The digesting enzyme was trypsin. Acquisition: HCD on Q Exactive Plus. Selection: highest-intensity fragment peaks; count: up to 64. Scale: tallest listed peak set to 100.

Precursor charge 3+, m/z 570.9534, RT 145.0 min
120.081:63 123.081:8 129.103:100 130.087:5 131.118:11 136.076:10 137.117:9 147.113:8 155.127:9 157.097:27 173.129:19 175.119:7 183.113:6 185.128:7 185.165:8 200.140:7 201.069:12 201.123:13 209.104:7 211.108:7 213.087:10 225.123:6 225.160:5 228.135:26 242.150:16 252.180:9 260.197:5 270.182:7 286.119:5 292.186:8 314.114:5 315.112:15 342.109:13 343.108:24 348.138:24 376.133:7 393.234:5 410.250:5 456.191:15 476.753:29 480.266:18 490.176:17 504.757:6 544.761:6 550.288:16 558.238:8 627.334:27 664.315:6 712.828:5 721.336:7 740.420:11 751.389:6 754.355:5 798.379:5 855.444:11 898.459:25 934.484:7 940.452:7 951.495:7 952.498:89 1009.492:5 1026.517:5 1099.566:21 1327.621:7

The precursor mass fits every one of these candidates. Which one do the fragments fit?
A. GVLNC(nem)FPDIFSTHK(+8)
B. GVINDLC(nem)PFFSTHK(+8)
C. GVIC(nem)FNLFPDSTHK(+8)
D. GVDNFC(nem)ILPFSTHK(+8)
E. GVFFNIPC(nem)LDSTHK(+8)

Option A. Match counts for b and y ions: 16 for A, 10 for B, 9 for C, 6 for D and 5 for E.

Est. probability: 99%
Matched peaks:
120.081: F immonium
129.103: a(2)
137.117: y(1)-H2O
155.127: y(1)
157.097: b(2)
200.140: internal LN-CO
213.087: internal PD
228.135: internal LN
270.182: b(3)
292.186: y(2)
315.112: internal NC(nem)-CO
343.108: internal NC(nem)
348.138: internal C(nem)F-CO
376.133: internal C(nem)F
393.234: y(3)
456.191: internal LNC(nem)
476.753: y(8)²⁺
480.266: y(4)
490.176: internal NC(nem)F
550.288: y(9)²⁺
627.334: y(5)
664.315: y(10)²⁺
712.828: y(11)-NH3²⁺
721.336: y(11)²⁺
740.420: y(6)
855.444: y(7)
934.484: y(8)-H2O
952.498: y(8)
1099.566: y(9)
1327.621: y(10)